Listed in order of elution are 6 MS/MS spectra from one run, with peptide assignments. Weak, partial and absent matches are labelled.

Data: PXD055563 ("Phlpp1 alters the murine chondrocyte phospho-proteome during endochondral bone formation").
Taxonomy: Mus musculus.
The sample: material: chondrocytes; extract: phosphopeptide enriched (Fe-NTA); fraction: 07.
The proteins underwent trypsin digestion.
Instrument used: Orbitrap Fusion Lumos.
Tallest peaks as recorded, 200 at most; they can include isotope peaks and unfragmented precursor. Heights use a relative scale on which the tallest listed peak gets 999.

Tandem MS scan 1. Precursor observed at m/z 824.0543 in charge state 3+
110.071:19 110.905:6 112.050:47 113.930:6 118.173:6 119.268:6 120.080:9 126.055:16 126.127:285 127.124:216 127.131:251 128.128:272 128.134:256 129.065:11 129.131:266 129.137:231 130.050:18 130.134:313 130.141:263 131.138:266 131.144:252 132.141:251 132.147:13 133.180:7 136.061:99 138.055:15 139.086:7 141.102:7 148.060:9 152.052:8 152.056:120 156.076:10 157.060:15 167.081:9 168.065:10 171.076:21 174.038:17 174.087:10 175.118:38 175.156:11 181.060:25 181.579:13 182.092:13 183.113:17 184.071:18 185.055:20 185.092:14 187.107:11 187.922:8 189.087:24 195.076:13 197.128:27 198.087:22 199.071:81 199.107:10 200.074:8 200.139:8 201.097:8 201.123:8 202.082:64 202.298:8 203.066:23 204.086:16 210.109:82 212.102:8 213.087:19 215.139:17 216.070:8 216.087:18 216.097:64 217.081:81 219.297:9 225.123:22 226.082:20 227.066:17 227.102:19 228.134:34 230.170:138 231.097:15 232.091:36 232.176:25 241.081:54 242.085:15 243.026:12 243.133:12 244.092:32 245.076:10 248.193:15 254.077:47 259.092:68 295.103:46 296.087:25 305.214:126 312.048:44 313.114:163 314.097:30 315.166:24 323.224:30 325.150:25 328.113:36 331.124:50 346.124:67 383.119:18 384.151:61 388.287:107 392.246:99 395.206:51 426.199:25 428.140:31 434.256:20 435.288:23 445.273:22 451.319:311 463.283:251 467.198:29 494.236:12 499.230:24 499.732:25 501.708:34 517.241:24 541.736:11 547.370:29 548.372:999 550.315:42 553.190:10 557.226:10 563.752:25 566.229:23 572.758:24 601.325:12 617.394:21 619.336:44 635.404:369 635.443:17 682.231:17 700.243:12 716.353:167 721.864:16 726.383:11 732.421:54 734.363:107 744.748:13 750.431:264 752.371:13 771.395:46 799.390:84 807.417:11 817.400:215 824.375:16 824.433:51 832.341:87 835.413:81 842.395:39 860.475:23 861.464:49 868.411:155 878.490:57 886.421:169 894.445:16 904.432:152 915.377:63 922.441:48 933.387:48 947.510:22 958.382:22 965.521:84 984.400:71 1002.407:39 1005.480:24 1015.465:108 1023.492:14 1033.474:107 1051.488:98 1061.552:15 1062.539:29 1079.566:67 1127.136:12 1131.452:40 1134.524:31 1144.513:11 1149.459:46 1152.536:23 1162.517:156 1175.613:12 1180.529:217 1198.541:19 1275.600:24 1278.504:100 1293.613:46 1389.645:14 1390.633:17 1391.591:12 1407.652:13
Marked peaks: 451.319: y1+, 548.372: y2+, 635.404: y3+, 750.431: y4+, 878.490: y5+, 965.521: y6+, 1079.566: y7+, 392.246: b1+, 463.283: b2+, 550.315: b3+, 832.341: b5+, 933.387: b6+, 1149.459: b8+, 1278.504: b9+, 1391.591: b10+, 617.394: y3-H2O+, 732.421: y4-H2O+, 860.475: y5-H2O+, 861.464: y5-NH3+, 947.510: y6-H2O+, 1061.552: y7-H2O+, 1062.539: y7-NH3+, 1175.613: y8-NH3+, 868.411: y13-H2O++, 445.273: b2-H2O+, 619.336: b4-H3PO4+, 734.363: b5-H3PO4+, 835.413: b6-H3PO4+, 915.377: b6-H2O+, 922.441: b7-H3PO4+, 1002.407: b7-H2O+, 1051.488: b8-H3PO4+, 1131.452: b8-H2O+, 1180.529: b9-H3PO4+, 1293.613: b10-H3PO4+, 1407.652: b11-H3PO4+, 435.288: a2+, 167.081: int SP-H2O, 171.076: int TS-H2O, 174.087: int NS-CO, 184.071: int NS-H2O, 185.055: int DS-H2O, 185.092: int SP, 189.087: int TS, 198.087: int SQ-H2O, 199.071: int DT-H2O, 200.139: int LN-CO, 202.082: int NS, 203.066: int DS, 215.139: int EL-CO, 216.097: int SQ, 217.081: int DT, 225.123: int EL-H2O, 228.134: int LN, 231.097: int EE-CO, 241.081: int EE-H2O, 243.133: int EL, 244.092: int QD, 259.092: int EE, 313.114: int SQD-H2O, 315.166: int LNS, 328.113: int SEE-H2O, 331.124: int SQD, 346.124: int SEE, 305.214: intact tag, 126.127: tag reporter, 127.124: tag reporter, 127.131: tag reporter, 128.128: tag reporter, 128.134: tag reporter, 129.131: tag reporter, 129.137: tag reporter, 130.134: tag reporter, 130.141: tag reporter, 131.138: tag reporter, 131.144: tag reporter, 132.141: tag reporter, 132.147: tag reporter, 200.074: int DT-H2O 13C, 242.085: int EE-H2O 13C
Sequence: [+304.2071]-SASS[+79.9663]DTSEELNSQDSPK[+304.2071] [95%]
PTMs: a TMTpro tag on the N-terminus, phosphorylation on S4 and a TMTpro tag on K17 | Calculated monoisotopic mass: 2469.1405 Da | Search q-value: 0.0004 | Taxon: Mus musculus | Stretches of unproven order: S4-D5, S7-E8

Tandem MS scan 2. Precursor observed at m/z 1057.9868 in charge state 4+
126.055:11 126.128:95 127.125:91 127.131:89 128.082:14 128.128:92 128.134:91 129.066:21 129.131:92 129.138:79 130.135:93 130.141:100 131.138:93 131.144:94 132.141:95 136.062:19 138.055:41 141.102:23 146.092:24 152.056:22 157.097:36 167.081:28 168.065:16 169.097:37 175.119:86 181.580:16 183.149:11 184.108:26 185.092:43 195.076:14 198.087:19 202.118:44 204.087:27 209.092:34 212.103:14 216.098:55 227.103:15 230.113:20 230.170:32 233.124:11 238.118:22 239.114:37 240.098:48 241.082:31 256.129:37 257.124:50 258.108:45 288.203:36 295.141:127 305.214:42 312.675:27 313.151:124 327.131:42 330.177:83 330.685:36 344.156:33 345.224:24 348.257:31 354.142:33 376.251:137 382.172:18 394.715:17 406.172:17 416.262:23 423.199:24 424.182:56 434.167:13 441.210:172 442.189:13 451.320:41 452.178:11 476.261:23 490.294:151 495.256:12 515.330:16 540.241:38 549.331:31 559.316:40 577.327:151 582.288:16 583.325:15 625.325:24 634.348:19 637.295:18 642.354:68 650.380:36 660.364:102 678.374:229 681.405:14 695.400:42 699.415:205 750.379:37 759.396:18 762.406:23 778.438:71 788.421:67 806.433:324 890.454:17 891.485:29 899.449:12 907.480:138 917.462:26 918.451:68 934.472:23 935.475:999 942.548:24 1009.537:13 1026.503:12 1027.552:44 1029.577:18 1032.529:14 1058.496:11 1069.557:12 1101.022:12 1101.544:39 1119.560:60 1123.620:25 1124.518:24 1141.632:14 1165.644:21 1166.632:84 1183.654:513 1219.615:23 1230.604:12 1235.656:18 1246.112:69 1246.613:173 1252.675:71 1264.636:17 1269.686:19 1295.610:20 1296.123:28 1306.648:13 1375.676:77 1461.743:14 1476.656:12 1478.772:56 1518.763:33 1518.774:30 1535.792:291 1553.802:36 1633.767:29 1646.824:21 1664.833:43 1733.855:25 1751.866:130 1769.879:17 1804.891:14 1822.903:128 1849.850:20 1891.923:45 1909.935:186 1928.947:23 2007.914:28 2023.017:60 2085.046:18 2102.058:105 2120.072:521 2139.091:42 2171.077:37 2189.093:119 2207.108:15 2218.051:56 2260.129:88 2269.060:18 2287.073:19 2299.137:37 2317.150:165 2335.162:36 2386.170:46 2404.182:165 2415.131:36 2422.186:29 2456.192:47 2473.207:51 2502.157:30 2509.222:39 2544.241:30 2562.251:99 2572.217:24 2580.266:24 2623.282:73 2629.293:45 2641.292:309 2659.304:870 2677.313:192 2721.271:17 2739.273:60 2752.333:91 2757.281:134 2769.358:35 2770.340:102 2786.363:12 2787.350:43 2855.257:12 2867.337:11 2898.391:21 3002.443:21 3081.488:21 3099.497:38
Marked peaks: no ion series assigned
Sequence: not identified

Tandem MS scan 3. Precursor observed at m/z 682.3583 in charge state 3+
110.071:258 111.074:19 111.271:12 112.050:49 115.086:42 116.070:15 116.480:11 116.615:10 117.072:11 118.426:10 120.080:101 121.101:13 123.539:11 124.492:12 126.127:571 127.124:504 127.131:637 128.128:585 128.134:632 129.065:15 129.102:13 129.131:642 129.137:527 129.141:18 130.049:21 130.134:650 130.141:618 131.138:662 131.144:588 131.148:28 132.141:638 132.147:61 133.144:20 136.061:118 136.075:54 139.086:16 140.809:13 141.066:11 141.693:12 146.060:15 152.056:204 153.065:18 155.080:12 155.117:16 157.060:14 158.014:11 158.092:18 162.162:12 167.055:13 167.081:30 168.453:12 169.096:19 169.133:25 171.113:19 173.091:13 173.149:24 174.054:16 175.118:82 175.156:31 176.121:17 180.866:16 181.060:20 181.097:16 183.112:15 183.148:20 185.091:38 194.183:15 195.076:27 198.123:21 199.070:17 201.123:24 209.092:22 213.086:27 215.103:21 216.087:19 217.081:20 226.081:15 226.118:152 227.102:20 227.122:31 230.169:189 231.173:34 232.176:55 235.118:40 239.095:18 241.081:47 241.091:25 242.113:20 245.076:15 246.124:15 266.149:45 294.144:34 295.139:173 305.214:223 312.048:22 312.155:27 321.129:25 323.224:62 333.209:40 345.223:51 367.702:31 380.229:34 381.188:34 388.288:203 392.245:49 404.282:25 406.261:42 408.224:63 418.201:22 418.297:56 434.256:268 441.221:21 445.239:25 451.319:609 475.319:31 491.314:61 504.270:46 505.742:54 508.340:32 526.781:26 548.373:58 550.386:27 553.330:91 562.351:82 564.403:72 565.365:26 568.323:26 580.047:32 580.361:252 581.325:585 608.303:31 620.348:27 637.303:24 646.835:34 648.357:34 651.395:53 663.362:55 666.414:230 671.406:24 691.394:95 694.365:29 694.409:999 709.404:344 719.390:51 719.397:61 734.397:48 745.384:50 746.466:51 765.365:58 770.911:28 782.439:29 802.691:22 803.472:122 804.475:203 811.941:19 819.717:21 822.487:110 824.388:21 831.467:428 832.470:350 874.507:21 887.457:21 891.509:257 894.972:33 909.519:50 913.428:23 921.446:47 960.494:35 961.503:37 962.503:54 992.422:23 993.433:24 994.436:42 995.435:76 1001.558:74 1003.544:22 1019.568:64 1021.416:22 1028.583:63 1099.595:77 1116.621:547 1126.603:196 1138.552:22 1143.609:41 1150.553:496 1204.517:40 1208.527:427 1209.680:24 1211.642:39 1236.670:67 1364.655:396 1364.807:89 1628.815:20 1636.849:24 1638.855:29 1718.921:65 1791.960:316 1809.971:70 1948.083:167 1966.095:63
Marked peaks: 451.319: y1+, 580.361: y2+, 709.404: y3+, 822.487: y4+, 434.256: b1+, 581.325: b2+, 694.409: b3+, 831.467: b4+, 562.351: y2-H2O+, 691.394: y3-H2O+, 804.475: y4-H2O+, 891.509: y5-H3PO4+, 1019.568: y6-H3PO4+, 1116.621: y7-H3PO4+, 406.261: a1+, 553.330: a2+, 666.414: a3+, 803.472: a4+, 198.123: int PQ-CO, 226.118: int PQ, 235.118: int HP, 110.071: imm H, 120.080: imm F, 305.214: intact tag, 126.127: tag reporter, 127.124: tag reporter, 127.131: tag reporter, 128.128: tag reporter, 128.134: tag reporter, 129.131: tag reporter, 129.137: tag reporter, 129.141: tag reporter, 130.134: tag reporter, 130.141: tag reporter, 131.138: tag reporter, 131.144: tag reporter, 131.148: tag reporter, 132.141: tag reporter, 132.147: tag reporter, 133.144: tag reporter, 111.074: imm H 13C, 227.122: int PQ 13C, 832.470: b4+ 13C
Sequence: [+304.2071]-EFIHPQS[+79.9663]IEEK[+304.2071] [99%]
PTMs: a TMTpro tag on the N-terminus, phosphorylation on S7 and a TMTpro tag on K11 | Calculated monoisotopic mass: 2044.0528 Da | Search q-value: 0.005 | Taxon: Mus musculus | Stretches of unproven order: P5-S7

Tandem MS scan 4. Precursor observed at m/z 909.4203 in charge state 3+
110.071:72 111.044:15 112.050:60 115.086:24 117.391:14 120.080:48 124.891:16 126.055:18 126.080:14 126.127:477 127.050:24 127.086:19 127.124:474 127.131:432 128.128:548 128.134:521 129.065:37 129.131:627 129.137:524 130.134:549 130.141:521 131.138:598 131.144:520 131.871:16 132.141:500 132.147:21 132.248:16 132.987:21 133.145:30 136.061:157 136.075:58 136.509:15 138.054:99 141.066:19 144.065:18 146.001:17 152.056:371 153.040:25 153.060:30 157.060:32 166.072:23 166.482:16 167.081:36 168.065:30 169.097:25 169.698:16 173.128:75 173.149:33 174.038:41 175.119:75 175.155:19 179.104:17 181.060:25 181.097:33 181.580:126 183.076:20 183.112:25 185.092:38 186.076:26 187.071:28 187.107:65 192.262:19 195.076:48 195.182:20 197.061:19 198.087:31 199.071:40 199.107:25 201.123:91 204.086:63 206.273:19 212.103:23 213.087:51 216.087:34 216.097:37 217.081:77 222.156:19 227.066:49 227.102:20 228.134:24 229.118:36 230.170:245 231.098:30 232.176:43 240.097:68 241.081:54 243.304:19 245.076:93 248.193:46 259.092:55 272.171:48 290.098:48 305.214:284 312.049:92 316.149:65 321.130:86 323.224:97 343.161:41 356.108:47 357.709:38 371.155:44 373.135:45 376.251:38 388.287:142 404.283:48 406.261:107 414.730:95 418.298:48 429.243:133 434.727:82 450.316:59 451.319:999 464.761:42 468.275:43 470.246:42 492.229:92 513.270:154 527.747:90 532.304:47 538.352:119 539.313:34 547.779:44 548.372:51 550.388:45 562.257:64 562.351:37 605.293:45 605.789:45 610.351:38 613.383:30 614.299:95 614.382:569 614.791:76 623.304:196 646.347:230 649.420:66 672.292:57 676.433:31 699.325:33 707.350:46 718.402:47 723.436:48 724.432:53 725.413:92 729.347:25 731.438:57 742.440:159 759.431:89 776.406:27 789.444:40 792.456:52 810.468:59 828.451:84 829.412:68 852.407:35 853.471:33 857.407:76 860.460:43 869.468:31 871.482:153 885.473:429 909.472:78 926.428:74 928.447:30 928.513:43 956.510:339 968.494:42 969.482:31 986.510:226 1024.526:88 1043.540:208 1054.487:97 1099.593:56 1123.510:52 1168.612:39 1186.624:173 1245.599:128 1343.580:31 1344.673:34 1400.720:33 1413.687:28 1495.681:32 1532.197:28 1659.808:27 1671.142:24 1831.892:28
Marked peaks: 451.319: y1+, 614.382: y2+, 742.440: y3+, 871.482: y4+, 986.510: y5+, 1099.593: y6+, 1186.624: y7+, 1400.720: y9+, 406.261: b1+, 857.407: b5+, 724.432: y3-H2O+, 725.413: y3-NH3+, 853.471: y4-H2O+, 968.494: y5-H2O+, 969.482: y5-NH3+, 1168.612: y7-H2O+, 532.304: b3-H3PO4+, 646.347: b4-H3PO4+, 759.431: b5-H3PO4+, 926.428: b6-H3PO4+, 1054.487: b8-H3PO4+, 1343.580: b11-H3PO4+, 829.412: a5+, 198.087: int GAS-H2O, 216.097: int GAS, 290.098: int SSD, 316.149: int SLD, 373.135: int DEQ, 136.075: imm Y, 305.214: intact tag, 126.127: tag reporter, 127.124: tag reporter, 127.131: tag reporter, 128.128: tag reporter, 128.134: tag reporter, 129.131: tag reporter, 129.137: tag reporter, 130.134: tag reporter, 130.141: tag reporter, 131.138: tag reporter, 131.144: tag reporter, 132.141: tag reporter, 132.147: tag reporter, 133.145: tag reporter
Sequence: [+304.2071]-TGS[+79.9663]NIS[+79.9663]GASSDVSLDEQYK[+304.2071] [98%]
PTMs: a TMTpro tag on the N-terminus, phosphorylation on S3, phosphorylation on S6 and a TMTpro tag on K19 | Calculated monoisotopic mass: 2725.2382 Da | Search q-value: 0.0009 | Taxon: Mus musculus | Stretches of unproven order: G2-I5, S6-S10, D11-V12

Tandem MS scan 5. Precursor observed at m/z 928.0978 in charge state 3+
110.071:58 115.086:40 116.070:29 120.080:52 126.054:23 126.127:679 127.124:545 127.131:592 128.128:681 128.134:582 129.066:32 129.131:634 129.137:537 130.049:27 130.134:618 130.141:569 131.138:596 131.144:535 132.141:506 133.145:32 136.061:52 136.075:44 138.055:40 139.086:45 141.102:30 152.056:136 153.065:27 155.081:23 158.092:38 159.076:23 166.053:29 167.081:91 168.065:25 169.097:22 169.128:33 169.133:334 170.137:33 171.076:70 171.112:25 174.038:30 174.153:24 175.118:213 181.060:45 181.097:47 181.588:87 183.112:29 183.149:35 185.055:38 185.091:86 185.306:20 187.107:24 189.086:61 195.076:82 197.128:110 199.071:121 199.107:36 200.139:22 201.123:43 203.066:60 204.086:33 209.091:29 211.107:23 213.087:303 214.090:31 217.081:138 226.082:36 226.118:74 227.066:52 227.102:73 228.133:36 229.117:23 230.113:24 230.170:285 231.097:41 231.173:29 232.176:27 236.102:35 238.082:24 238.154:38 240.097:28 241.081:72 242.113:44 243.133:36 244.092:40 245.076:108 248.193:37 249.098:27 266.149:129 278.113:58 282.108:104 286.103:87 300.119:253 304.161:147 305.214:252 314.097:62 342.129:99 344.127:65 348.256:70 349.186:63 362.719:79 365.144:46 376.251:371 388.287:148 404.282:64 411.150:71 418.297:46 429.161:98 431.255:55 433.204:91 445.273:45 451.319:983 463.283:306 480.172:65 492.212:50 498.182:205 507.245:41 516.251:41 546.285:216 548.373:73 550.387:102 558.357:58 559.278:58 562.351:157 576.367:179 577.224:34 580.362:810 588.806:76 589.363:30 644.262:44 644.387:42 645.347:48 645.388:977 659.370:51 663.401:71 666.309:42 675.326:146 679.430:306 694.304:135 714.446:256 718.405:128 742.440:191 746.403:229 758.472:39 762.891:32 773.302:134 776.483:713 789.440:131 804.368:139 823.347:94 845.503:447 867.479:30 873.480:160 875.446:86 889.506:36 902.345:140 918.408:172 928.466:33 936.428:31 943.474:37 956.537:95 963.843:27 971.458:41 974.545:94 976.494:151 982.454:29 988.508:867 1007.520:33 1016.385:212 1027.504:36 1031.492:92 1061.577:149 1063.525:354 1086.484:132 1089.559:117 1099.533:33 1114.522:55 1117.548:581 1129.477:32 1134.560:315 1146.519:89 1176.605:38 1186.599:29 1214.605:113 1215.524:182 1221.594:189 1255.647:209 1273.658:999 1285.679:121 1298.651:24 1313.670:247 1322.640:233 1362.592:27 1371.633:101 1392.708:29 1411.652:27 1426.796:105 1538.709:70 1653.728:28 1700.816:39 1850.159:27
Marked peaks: 451.319: y1+, 580.362: y2+, 679.430: y3+, 776.483: y4+, 943.474: y5+, 1371.633: y9+, 376.251: b1+, 463.283: b2+, 576.367: b3+, 971.458: b6+, 1086.484: b7+, 1215.524: b8+, 1411.652: b10+, 562.351: y2-H2O+, 758.472: y4-H2O+, 845.503: y5-H3PO4+, 974.545: y6-H3PO4+, 1061.577: y7-H3PO4+, 1176.605: y8-H3PO4+, 588.806: y8-H3PO4++, 1273.658: y9-H3PO4+, 445.273: b2-H2O+, 558.357: b3-H2O+, 645.388: b4-H3PO4+, 742.440: b5-H3PO4+, 873.480: b6-H3PO4+, 988.508: b7-H3PO4+, 1117.548: b8-H3PO4+, 1214.605: b9-H3PO4+, 1313.670: b10-H3PO4+, 348.256: a1+, 548.373: a3+, 169.133: int PV-CO, 183.112: int SL-H2O, 185.055: int DS-H2O, 185.091: int PD-CO, 189.086: int SE-CO, 197.128: int PV, 199.071: int SE-H2O, 199.107: int EP-CO, 201.123: int SL, 203.066: int DS, 209.091: int EP-H2O, 211.107: int VE-H2O, 213.087: int PD, 217.081: int SE, 227.066: int DE-H2O, 227.102: int EP, 229.117: int VE, 245.076: int DE, 282.108: int PDS-H2O, 300.119: int PDS, 342.129: int DEP, 344.127: int PMD, 429.161: int PDSE, 305.214: intact tag, 126.127: tag reporter, 127.124: tag reporter, 127.131: tag reporter, 128.128: tag reporter, 128.134: tag reporter, 129.131: tag reporter, 129.137: tag reporter, 130.134: tag reporter, 130.141: tag reporter, 131.138: tag reporter, 131.144: tag reporter, 132.141: tag reporter, 133.145: tag reporter, 170.137: int PV-CO 13C, 214.090: int PD 13C
Sequence: [+304.2071]-ASLS[+79.9663]PMDEPVPDSES[+79.9663]PVEK[+304.2071] [95%]
PTMs: a TMTpro tag on the N-terminus, phosphorylation on S4, phosphorylation on S15 and a TMTpro tag on K19 | Calculated monoisotopic mass: 2781.2718 Da | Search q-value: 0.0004 | Taxon: Mus musculus | Stretches of unproven order: S4-M6, P9-V10, P11-E14

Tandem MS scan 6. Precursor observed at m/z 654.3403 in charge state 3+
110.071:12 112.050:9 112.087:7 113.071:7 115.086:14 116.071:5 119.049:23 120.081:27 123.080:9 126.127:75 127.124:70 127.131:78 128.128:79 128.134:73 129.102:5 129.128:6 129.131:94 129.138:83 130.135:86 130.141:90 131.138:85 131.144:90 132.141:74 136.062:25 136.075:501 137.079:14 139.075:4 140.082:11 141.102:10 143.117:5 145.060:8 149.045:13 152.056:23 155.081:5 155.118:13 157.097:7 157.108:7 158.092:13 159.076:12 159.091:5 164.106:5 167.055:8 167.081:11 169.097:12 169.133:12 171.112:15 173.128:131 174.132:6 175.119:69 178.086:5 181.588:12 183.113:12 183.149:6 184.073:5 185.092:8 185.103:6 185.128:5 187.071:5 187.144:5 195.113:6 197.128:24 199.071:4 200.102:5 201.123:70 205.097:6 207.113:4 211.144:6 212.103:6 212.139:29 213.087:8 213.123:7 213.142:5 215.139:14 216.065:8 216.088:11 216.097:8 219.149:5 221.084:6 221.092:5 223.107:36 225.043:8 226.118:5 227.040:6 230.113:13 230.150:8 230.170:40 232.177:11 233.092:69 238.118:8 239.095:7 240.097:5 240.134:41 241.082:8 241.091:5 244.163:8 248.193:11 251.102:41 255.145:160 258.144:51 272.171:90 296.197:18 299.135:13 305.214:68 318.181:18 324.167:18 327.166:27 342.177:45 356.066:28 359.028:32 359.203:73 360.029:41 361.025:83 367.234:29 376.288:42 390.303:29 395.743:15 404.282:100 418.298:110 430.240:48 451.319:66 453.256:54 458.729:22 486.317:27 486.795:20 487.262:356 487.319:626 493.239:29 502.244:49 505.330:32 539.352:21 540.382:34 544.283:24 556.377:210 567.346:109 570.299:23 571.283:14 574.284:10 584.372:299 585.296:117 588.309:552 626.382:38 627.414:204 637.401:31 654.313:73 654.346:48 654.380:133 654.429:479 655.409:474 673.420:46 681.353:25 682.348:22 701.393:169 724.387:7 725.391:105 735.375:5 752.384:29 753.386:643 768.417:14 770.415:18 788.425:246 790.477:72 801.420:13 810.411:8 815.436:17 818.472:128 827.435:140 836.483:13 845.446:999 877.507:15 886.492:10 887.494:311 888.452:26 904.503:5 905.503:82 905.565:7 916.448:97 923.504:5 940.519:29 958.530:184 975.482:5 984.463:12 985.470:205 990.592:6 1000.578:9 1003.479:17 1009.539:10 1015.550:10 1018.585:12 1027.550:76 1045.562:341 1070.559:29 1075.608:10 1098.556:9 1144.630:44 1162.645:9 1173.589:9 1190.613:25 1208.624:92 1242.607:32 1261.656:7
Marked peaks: 175.119: y1+, 272.171: y2+, 359.203: y3+, 430.240: y4+, 487.262: y5+, 588.309: y6+, 701.393: y7+, 788.425: y8+, 845.446: y9+, 958.530: y10+, 1045.562: y11+, 1208.624: y12+, 418.298: b1+, 585.296: b2+, 753.386: b4+, 916.448: b5+, 1003.479: b6+, 1173.589: b8+, 157.108: y1-H2O+, 158.092: y1-NH3+, 255.145: y2-NH3+, 342.177: y3-NH3+, 207.113: y4-NH3++, 570.299: y6-H2O+, 571.283: y6-NH3+, 770.415: y8-H2O+, 827.435: y9-H2O+, 940.519: y10-H2O+, 1027.550: y11-H2O+, 1190.613: y12-H2O+, 1261.656: y13-H2O+, 487.319: b2-H3PO4+, 584.372: b3-H3PO4+, 735.375: b4-H2O+, 818.472: b5-H3PO4+, 905.503: b6-H3PO4+, 985.470: b6-H2O+, 1018.585: b7-H3PO4+, 1098.556: b7-H2O+, 1075.608: b8-H3PO4+, 1162.645: b9-H3PO4+, 1242.607: b9-H2O+, 390.303: a1+, 725.391: a4+, 888.452: a5+, 975.482: a6+, 141.102: int PA-CO, 143.117: int LG-CO, 145.060: int GS, 157.097: int SP-CO, 159.076: int TG, 167.081: int SP-H2O, 169.097: int PA, 171.112: int LG, 173.128: int SL-CO, 183.113: int SL-H2O, 185.092: int SP, 187.144: int LT-CO, 197.128: int LT-H2O, 201.123: int SL, 212.103: int TGA-H2O, 215.139: int LT, 216.097: int GAS, 223.107: int YS-CO, 230.113: int TGA, 233.092: int YS-H2O, 240.134: int SLG-H2O, 251.102: int YS, 258.144: int SLG, 112.087: imm R-NH3, 136.075: imm Y, 305.214: intact tag, 126.127: tag reporter, 127.124: tag reporter, 127.131: tag reporter, 128.128: tag reporter, 128.134: tag reporter, 129.128: tag reporter, 129.131: tag reporter, 129.138: tag reporter, 130.135: tag reporter, 130.141: tag reporter, 131.138: tag reporter, 131.144: tag reporter, 132.141: tag reporter, 137.079: imm Y 13C, 174.132: int SL-CO 13C
Sequence: [+304.2071]-LS[+79.9663]PAYSLGSLTGASPR [99%]
PTMs: a TMTpro tag on the N-terminus and phosphorylation on S2 | Calculated monoisotopic mass: 1959.9991 Da | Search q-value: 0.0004 | Taxon: Mus musculus | Stretches of unproven order: P3-A4